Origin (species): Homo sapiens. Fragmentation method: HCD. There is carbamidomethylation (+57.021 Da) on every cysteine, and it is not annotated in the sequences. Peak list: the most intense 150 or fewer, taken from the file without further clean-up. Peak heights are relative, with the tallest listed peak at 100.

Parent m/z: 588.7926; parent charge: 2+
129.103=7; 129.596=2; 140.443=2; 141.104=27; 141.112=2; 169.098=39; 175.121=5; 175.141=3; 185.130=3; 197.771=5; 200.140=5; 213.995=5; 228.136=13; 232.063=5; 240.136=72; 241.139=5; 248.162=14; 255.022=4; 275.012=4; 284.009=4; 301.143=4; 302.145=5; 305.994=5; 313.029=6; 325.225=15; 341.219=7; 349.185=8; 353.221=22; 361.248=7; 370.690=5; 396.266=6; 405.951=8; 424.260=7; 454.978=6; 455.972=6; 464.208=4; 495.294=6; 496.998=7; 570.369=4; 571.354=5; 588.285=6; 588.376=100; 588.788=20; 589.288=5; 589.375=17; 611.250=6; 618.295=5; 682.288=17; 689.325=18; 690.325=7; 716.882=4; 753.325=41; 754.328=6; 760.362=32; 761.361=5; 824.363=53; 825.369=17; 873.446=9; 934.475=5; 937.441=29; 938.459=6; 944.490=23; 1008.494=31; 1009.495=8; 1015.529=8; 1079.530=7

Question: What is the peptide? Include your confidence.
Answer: PAALAAAM[+15.9949]DSSR
Confidence: 99%

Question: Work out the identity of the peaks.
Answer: 175.121 y1 +R; 349.185 y3 +SS; 464.208 y4 +D; 611.250 y5 +M[+15.9949]; 682.288 y6 +A; 753.325 y7 +A; 824.363 y8 +A; 937.441 y9 +L; 1008.494 y10 +A; 1079.530 y11 +A; 169.098 b2 +PA; 240.136 b3 +A; 353.221 b4 +L; 424.260 b5 +A; 495.294 b6 +A; 689.325 y7-CH4SO; 760.362 y8-CH4SO; 873.446 y9-CH4SO; 944.490 y10-CH4SO; 1015.529 y11-CH4SO; 938.459 b11-CH4SO; 141.104 a2; 325.225 a4; 396.266 a5; 588.788 precursor²⁺; 185.130 internal AL; 241.139 b3 13C; 589.288 precursor²⁺ 13C; 690.325 y7-CH4SO 13C; 754.328 y7 13C; 761.361 y8-CH4SO 13C; 825.369 y8 13C; 1009.495 y10 13C

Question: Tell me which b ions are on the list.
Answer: b2, b3, b4, b5 and b6.

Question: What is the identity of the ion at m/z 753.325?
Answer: m/z 753.325 is labelled y7, which refers to the last 7 residues (AAMDSSR), charge 1+.

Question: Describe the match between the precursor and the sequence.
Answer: The computed m/z is 588.7875; the error is therefore +8.6 ppm.